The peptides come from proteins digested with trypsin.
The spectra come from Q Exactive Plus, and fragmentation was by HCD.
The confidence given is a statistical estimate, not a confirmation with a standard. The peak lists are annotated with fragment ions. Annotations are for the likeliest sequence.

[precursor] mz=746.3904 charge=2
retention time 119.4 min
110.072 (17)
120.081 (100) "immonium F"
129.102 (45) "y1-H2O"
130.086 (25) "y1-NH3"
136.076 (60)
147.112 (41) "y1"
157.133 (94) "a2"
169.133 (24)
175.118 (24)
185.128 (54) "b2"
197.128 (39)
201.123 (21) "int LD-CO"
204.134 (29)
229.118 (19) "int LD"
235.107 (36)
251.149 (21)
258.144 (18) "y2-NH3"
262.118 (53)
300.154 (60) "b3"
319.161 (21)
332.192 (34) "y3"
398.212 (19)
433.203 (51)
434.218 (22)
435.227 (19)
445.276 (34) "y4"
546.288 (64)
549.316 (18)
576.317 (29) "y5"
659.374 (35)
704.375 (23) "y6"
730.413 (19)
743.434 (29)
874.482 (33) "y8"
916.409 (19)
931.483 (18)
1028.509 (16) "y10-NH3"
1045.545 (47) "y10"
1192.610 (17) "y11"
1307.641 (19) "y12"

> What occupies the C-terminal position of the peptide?
Lysine, written K.

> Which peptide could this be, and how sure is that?
ALDFGNGLQMLGQK - 90%

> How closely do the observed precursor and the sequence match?
Calc. m/z 746.3849, error +7.4 ppm.

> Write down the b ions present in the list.
b2 and b3.

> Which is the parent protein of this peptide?
Fatty acid CoA ligase Acsl3 (Acsl3, Q9CZW4), residues 144 to 157.

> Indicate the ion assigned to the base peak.
m/z 120.081 is assigned as immonium F, that is, the immonium ion of phenylalanine.